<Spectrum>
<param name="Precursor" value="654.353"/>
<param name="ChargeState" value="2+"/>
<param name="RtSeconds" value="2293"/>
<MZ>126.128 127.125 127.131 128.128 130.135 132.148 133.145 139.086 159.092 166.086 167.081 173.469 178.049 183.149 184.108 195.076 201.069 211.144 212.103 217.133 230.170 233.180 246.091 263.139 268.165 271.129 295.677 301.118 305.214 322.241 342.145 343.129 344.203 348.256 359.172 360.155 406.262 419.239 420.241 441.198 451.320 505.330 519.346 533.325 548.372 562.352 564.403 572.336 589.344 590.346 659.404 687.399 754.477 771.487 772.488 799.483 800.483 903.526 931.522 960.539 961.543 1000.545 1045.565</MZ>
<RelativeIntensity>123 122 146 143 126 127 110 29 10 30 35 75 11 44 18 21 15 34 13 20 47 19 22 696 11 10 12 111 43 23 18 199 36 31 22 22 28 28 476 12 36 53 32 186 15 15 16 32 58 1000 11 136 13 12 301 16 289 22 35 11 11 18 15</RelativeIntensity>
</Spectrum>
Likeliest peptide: (+304.21)-DLGPLMNPF
Estimated confidence: confident
Share of listed intensity explained: 65% | Cleavages seen: 8 of 8 | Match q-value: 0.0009 | Source protein: Homocysteine/cysteine synthase (MET17, P06106) | Residues: 272-280 | Taxon: Saccharomyces cerevisiae | Peptide ends: one end was not made by the enzyme | Stretches of unproven order: none
Matched peaks: 166.086 y1+ | 263.139 y2+ | 420.241 b1+ | 533.325 b2+ | 590.346 b3+ | 687.399 b4+ | 800.483 b5+ | 931.522 b6+ | 1045.565 b7+ | 359.172 y3-H2O+ | 360.155 y3-NH3+ | 572.336 b3-H2O+ | 505.330 a2+ | 562.352 a3+ | 659.404 a4+ | 772.488 a5+ | 903.526 a6+ | 183.149 int(PL-CO) | 184.108 int(NP-CO) | 211.144 int(PL) | 212.103 int(NP) | 246.091 int(MN) | 268.165 int(LGP) | 305.214 whole tag

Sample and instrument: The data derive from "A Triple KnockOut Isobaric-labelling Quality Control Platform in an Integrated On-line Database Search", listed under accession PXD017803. Sample origin: Saccharomyces cerevisiae. The sample was digested using trypsin. Peptide fragmentation: HCD.